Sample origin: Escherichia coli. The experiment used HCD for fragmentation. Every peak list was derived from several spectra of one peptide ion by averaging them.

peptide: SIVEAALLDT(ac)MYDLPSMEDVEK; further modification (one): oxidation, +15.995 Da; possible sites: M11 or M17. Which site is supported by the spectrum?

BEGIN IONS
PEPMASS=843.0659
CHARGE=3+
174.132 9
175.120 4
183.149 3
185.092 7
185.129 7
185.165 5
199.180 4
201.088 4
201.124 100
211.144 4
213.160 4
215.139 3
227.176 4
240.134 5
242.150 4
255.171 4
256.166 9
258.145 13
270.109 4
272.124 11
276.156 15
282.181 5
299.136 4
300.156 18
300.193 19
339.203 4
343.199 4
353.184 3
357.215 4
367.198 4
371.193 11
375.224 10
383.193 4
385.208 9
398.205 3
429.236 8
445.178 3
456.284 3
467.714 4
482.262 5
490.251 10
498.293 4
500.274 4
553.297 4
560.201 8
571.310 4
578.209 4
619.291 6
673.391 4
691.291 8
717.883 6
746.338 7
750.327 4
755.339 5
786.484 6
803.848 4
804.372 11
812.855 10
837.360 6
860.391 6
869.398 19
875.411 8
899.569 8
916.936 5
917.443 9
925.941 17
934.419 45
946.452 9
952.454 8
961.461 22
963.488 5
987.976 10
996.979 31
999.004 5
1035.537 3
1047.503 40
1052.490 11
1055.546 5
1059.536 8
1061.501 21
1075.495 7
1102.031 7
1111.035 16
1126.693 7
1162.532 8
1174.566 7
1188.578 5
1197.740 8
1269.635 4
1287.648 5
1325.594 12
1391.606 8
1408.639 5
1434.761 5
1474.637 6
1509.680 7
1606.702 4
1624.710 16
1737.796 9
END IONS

It is M11, and not M17, that fits y8 at 934.419, y9 at 1047.503 and y11 at 1325.594. Answer: M11 (SIVEAALLDT(ac)M(ox)YDLPSMEDVEK).

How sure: very strong
Ions assigned: [(201.124, "b2"), (256.166, "int AAL"), (258.145, "y2-H2O"), (272.124, "int EAA"), (276.156, "y2"), (282.181, "b3-H2O"), (300.156, "int VEA"), (300.193, "b3"), (357.215, "y3-H2O"), (371.193, "int VEAA"), (375.224, "y3"), (385.208, "int EAAL"), (429.236, "b4"), (445.178, "int PSME"), (467.714, "y8²⁺"), (482.262, "b5-H2O"), (490.251, "y4"), (500.274, "b5"), (553.297, "b6-H2O"), (560.201, "int PSMED"), (571.310, "b6"), (619.291, "y5"), (750.327, "y6"), (837.360, "y7"), (934.419, "y8"), (1047.503, "y9"), (1162.532, "y10"), (1325.594, "y11"), (1408.639, "y12-CH4SO")]